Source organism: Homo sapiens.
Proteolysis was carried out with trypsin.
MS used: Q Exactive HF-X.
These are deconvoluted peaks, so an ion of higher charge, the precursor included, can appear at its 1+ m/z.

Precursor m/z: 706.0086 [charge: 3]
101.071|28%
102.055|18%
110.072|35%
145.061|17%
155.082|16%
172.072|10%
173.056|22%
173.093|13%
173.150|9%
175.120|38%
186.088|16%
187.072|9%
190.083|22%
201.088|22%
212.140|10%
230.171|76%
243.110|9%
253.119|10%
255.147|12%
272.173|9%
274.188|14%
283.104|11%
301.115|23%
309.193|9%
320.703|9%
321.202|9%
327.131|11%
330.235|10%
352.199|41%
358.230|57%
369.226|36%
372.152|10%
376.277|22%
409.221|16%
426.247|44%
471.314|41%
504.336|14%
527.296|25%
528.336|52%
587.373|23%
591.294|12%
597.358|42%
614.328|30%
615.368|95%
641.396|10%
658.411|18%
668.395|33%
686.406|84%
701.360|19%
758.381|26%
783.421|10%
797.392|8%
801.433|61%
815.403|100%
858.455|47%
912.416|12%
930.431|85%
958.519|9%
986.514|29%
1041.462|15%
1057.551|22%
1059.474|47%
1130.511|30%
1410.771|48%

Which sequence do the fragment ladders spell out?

The precursor's neutral mass is 2115.004 Da, given m/z 706.0086 and charge 3+.

Stepping through the y ions from the C-terminus, beginning from water plus a proton (19.018):
y1 175.120: +156.102 = R
y2 272.173: +97.053 = P
y3 369.226: +97.053 = P
y4 426.247: +57.021 = G
y5 527.296: +101.049 = T
y6 614.328: +87.032 = S
y7 701.360: +87.032 = S
y8 758.381: +57.021 = G
y9 815.403: +57.022 = G
y10 930.431: +115.028 = D
y11 1059.474: +129.043 = E
y12 1130.511: +71.037 = A
Between the last y ion and the whole peptide (MH+): 985.50 = a stretch that the mass alone does not identify

b series | from N-terminus | start H+ (1.007):
b1 358.230: +357.223 = Q with the terminal +229.16
b2 471.314: +113.084 = L/I
b3 528.336: +57.022 = G
b4 615.368: +87.032 = S
b5 686.406: +71.038 = A
b6 801.433: +115.027 = possibly D
b7 858.455: +57.022 = G
b8 986.514: +128.059 = Q
b9 1057.551: +71.037 = A

Together the steps give [TMT6plex]-QLGSA<gap 115.027>GQAEDGGSSTGPPR, with each open stretch written as its mass. I and L are not distinguished.

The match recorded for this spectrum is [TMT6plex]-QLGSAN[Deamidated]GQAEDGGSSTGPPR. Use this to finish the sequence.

115.027 = N[Deamidated] (calculated 115.027)
The whole peptide comes to 2115.003 Da, against 2115.004 measured.

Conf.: 0.99
Interpreted peaks:
175.120: y1 +R
272.173: y2 +P
369.226: y3 +P
426.247: y4 +G
527.296: y5 +T
614.328: y6 +S
701.360: y7 +S
758.381: y8 +G
815.403: y9 +G
930.431: y10 +D
1059.474: y11 +E
1130.511: y12 +A
358.230: b1 +[TMT6plex]-Q
471.314: b2 +L
528.336: b3 +G
615.368: b4 +S
686.406: b5 +A
801.433: b6 +N[Deamidated]
858.455: b7 +G
986.514: b8 +Q
1057.551: b9 +A
255.147: y2-17
352.199: y3-17
409.221: y4-17
797.392: y9-18
912.416: y10-18
1041.462: y11-18
597.358: b4-18
668.395: b5-18
783.421: b6-18
330.235: a1
587.373: a4
658.411: a5
958.519: a8
145.061: int GS
155.082: int GP
173.056: int N[Deamidated]G
173.093: int AE-28
186.088: int GQ
187.072: int AN[Deamidated]
201.088: int AE
301.115: int N[Deamidated]GQ
372.152: int AN[Deamidated]GQ
101.071: immonium Q
102.055: immonium E
230.171: whole tag